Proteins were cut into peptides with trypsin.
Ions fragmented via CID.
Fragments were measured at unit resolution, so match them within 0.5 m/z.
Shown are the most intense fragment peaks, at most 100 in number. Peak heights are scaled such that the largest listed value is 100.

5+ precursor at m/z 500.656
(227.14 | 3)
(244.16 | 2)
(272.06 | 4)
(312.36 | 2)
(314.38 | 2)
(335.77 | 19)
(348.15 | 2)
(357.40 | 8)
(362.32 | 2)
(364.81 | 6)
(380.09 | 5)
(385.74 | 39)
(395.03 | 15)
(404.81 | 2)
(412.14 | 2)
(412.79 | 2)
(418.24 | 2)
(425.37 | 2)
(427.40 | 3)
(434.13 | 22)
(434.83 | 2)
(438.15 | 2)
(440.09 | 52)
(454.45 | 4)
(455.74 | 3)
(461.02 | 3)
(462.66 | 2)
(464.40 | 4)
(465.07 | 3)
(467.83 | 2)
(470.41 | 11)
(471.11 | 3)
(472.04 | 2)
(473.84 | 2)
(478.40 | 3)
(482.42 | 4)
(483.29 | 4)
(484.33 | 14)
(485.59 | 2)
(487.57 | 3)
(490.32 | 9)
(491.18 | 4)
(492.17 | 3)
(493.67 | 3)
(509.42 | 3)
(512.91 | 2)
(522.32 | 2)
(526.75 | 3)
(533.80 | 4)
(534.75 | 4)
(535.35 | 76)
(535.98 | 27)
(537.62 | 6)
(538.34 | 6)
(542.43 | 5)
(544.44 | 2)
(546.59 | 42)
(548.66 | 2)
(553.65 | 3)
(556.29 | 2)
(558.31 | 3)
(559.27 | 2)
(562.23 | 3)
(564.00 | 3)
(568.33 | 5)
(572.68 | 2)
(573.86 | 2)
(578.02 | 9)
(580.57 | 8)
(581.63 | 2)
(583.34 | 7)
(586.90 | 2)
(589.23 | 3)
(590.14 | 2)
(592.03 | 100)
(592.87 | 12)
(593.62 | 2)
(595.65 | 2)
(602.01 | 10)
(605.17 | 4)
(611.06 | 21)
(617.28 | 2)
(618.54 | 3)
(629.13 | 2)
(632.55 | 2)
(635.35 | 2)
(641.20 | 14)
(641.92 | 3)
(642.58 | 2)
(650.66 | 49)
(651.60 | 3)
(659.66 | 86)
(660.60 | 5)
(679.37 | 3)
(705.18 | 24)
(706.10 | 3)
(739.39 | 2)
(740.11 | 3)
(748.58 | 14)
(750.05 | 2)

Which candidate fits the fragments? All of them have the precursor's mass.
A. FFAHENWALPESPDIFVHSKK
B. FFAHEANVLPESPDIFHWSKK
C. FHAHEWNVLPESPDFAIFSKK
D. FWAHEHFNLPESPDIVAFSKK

Best fit: D

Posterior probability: 99%
Annotation: {"y12+++": 440.09, "b11+++": 470.41, "b8++": 535.35, "y10++": 546.59, "y5": 580.57, "y5 iso1": 581.63, "b9++": 592.03, "y11++": 611.06, "y12++": 659.66, "y6": 679.37, "b11++": 705.18, "b12++": 748.58}